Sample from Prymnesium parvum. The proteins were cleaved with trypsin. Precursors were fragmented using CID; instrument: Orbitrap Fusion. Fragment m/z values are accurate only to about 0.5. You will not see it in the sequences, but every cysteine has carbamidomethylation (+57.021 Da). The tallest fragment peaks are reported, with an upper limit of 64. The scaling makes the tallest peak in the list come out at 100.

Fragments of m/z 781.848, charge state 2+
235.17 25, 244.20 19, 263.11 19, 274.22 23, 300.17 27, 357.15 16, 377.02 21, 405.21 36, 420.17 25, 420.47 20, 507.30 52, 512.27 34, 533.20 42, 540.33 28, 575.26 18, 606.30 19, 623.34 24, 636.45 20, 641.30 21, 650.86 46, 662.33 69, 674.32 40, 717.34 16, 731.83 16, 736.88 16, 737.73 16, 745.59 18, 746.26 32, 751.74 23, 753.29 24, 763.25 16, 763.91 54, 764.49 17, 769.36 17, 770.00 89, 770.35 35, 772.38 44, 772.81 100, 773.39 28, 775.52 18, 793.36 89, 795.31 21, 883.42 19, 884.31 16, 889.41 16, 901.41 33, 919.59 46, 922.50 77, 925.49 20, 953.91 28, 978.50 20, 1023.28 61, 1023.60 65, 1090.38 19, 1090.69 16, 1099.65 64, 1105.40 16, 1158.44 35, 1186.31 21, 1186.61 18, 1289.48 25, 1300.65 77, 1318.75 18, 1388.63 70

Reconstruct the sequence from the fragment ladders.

Neutral mass 1561.681 Da (precursor m/z 781.848, 2+).

y ions in order from the C-terminus, measured from water plus a proton (19.018):
y2 274.22: +255.20 = possibly R + V (order not shown)
y3 405.21: +130.99 = M
y4 533.20: +127.99 = K/Q
y5 662.33: +129.13 = E
y6 793.36: +131.03 = M
y7 922.50: +129.14 = E
y8 1023.60: +101.10 = T
y9 1186.61: +163.01 = Y
y10 1300.65: +114.04 = N
Subtracting the last y ion from MH+: 262.04 = possibly D + F, or D + M(+15.99), or M + M, or V + Y (order not shown)

b-ion series, N-terminus onward, starting at 1.007 (a proton):
b2 263.11: +262.10 = possibly D + F, or D + M(+15.99), or M + M, or V + Y (order not shown)
b4 540.33: +277.22 = possibly N + Y (order not shown)
b5 641.30: +100.97 = T
b6 770.35: +129.05 = E
b7 901.41: +131.06 = M
b9 1158.44: +257.03 = possibly A + W, or C(+57.02) + P, or E + K/Q, or R + T (order not shown)
b10 1289.48: +131.04 = M
b11 1388.63: +99.15 = V
Delta mass, final b ion to full peptide (MH+ minus water): 156.05 = R

What the steps support is [262.10]NYTEME(K/Q)MVR; they leave the rest open.

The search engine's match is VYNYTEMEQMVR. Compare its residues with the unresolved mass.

VY weighs 262.132, for the gap of 262.10.
Peptide mass: 1561.691 Da (calculated).

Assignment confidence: 0.99
Ions assigned:
235.17  a2
263.11  b2
274.22  y2
405.21  y3
512.27  y8++ or a4
533.20  y4
540.33  b4
623.34  b5-H2O
641.30  b5
650.86  y10++
662.33  y5
753.29  b6-NH3
770.35  b6
772.81  parent-H2O++
793.36  y6
883.42  b7-H2O
901.41  b7
922.50  y7
1023.60  y8
1158.44  b9
1186.61  y9
1289.48  b10
1300.65  y10
1388.63  b11